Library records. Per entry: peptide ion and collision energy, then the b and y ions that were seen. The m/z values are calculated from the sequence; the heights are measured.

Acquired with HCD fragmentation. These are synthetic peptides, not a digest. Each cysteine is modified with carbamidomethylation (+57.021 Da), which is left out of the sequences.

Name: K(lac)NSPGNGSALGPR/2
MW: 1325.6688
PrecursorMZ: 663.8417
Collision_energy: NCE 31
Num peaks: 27
175.119 24 y1
272.172 8 y2
315.166 59 b2
329.188 22 y7^2
329.193 22 y3
386.209 1 y8^2
402.198 49 b3
414.720 1 y9^2
442.277 10 y4
463.246 17 y10^2
499.251 1 b4
499.749 1 b10^2
506.762 11 y11^2
513.314 3 y5
556.273 1 b5
657.368 23 y7
670.315 1 b6
727.337 1 b7
771.411 9 y8
814.369 1 b8
828.432 14 y9
885.406 1 b9
925.485 100 y10
998.490 1 b10
1012.517 59 y11
1126.560 13 y12
1152.564 1 b12

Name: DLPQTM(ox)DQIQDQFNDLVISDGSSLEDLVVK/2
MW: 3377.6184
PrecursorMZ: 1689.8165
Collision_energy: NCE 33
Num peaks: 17
147.113 26 y1
229.118 18 b2
246.181 45 y2
345.250 33 y3
458.334 54 y4
555.277 12 b5
573.361 35 y5
702.403 27 y6
815.487 21 y7
902.519 23 y8
945.398 25 b8
989.551 13 y9
1046.573 76 y10
1161.600 18 y11
1248.632 100 y12
1361.716 77 y13
1460.784 24 y14

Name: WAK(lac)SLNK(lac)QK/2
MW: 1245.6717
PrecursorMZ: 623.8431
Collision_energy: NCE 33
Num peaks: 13
147.113 29 y1
258.124 14 b2
275.171 9 y2
458.240 23 b3
475.287 19 y3
495.285 10 y7^2
530.803 3 y8^2
545.272 4 b4
589.330 27 y4
702.414 24 y5
789.446 100 y6
989.563 76 y7
1060.600 61 y8

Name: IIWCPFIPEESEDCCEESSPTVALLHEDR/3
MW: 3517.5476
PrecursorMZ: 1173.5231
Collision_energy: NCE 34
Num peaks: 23
175.119 45 y1
227.175 51 b2
290.146 27 y2
413.255 24 b3
419.188 31 y3
556.247 76 y4
573.285 26 b4
575.814 4 y10^2
669.331 53 y5
670.338 19 b5
782.416 46 y6
853.453 70 y7
952.521 16 y8
1053.569 12 y9
1117.470 6 y19^2
1150.621 100 y10
1237.654 39 y11
1295.039 31 y22^2
1324.686 44 y12
1453.728 20 y13
1582.771 11 y14
1742.801 11 y15
1902.832 8 y16

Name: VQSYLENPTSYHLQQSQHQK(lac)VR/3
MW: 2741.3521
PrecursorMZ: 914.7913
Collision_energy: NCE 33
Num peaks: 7
175.119 52 y1
228.134 52 b2
315.166 23 b3
954.987 100 y15^2
1210.629 23 y9
1258.120 60 y20^2
1460.772 32 y11

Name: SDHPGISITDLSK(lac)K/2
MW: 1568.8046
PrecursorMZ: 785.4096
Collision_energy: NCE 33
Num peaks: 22
147.113 13 y1
340.125 69 b3
347.229 19 y2
434.261 16 y3
437.178 2 b4
494.199 7 b5
547.345 16 y4
607.283 11 b6
615.851 13 y11^2
662.372 5 y5
694.315 4 b7
763.420 15 y6
807.400 2 b8
876.504 7 y7
963.536 24 y8
1023.474 14 b10
1076.620 6 y9
1133.641 21 y10
1136.558 7 b11
1223.590 7 b12
1230.694 100 y11
1423.706 3 b13